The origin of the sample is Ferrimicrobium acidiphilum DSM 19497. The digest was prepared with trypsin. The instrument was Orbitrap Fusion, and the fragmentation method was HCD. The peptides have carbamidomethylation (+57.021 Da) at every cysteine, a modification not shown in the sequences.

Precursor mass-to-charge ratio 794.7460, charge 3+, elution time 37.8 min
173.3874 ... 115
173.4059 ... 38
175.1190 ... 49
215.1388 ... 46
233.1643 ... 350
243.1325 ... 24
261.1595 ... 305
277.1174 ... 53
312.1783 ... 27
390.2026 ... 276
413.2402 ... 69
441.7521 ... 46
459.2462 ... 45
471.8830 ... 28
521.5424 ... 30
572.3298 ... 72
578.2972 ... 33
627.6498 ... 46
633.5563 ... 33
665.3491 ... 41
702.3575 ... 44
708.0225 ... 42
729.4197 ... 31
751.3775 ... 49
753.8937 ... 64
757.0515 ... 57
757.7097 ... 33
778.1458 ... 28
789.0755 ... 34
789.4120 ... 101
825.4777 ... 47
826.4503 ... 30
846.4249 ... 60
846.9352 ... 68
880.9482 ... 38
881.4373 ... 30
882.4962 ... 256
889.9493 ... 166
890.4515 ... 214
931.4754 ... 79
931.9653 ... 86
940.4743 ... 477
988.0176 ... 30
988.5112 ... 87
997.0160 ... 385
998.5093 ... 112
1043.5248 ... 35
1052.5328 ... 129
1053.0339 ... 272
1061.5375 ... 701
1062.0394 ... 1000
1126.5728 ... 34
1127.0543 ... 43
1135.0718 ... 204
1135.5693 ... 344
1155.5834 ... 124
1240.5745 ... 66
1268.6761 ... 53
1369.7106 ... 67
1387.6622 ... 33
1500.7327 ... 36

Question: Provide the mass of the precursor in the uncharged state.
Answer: The m/z less the proton mass (1.00728), all multiplied by 3, is 2381.216 Da.

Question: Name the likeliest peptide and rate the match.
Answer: IFQ[Deamidated]ITSNAHTLTGDGPGVLFHR 0.99

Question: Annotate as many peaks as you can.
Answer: 175.1190 [y1]; 215.1388 [int. IT]; 233.1643 [a2]; 243.1325 [int. Q[Deamidated]I]; 261.1595 [b2]; 277.1174 [int. FQ[Deamidated]]; 312.1783 [y2]; 390.2026 [b3]; 413.2402 [y7²⁺]; 441.7521 [y8²⁺]; 459.2462 [y3]; 572.3298 [y4]; 578.2972 [y11²⁺]; 708.0225 [y20³⁺]; 753.8937 [y14²⁺]; 757.0515 [y21³⁺]; 789.0755 [precursor-NH3³⁺]; 789.4120 [y15²⁺]; 825.4777 [y7]; 880.9482 [y17-H2O²⁺]; 881.4373 [y17-NH3²⁺]; 882.4962 [y8]; 889.9493 [y17²⁺]; 890.4515 [y17²⁺ 13C]; 931.4754 [y18-H2O²⁺]; 931.9653 [y18-NH3²⁺]; 940.4743 [y18²⁺]; 988.0176 [y19-H2O²⁺]; 988.5112 [y19-NH3²⁺]; 997.0160 [y19²⁺]; 1052.5328 [y20-H2O²⁺]; 1053.0339 [y20-H2O²⁺ 13C]; 1061.5375 [y20²⁺]; 1062.0394 [y20²⁺ 13C]; 1135.0718 [y21²⁺]; 1135.5693 [y21²⁺ 13C]; 1155.5834 [y11]; 1268.6761 [y12]; 1369.7106 [y13]; 1500.7327 [b14]